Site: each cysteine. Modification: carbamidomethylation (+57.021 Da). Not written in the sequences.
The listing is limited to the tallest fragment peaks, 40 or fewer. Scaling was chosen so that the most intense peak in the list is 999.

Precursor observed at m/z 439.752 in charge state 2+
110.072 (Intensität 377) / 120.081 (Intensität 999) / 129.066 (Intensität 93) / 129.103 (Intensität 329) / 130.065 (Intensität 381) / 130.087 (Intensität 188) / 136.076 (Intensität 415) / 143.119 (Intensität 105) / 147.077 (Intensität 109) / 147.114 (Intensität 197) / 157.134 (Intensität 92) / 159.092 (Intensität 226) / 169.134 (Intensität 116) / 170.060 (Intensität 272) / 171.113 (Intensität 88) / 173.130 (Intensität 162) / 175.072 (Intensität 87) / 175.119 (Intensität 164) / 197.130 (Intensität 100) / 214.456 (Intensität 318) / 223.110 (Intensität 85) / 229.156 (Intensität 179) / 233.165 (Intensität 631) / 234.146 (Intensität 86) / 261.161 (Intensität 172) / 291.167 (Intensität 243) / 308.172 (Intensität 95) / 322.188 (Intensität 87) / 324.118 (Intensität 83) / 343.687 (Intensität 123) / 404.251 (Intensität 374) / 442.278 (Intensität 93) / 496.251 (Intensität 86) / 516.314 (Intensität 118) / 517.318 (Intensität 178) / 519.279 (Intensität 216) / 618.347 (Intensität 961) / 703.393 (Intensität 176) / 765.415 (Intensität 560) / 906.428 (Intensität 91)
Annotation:
y1 +K 147.114
y2 +S 234.146
y3 +G 291.167
y4 +L 404.251
y5 +D 519.279
y6 +V 618.347
y7 +F 765.415
b2 +IF 261.161
y1-H2O 129.103
y1-NH3 130.087
a2 233.165
int. LG-CO 143.119
int. LG 171.113
imm F 120.081
Match: IFVDLGSK [firm, 99%]
PTMs: none
Chemical formula: C41H67N9O12
Theoretical neutral mass: 877.4909 Da
Intensity explained: 54%
Cleavages seen: 7 of 7
From protein: 1-phosphatidylinositol 4,5-bisphosphate phosphodiesterase (plcb3, A0A0R4IVA6)

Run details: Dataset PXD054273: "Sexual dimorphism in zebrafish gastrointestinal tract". Sample species: Danio rerio. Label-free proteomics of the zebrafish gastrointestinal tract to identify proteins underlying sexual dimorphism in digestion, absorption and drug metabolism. Recorded for this sample: material: gastrointestinal tract. Protein cleavage by trypsin. Peptides were fragmented with HCD and the spectra were recorded on Q Exactive HF.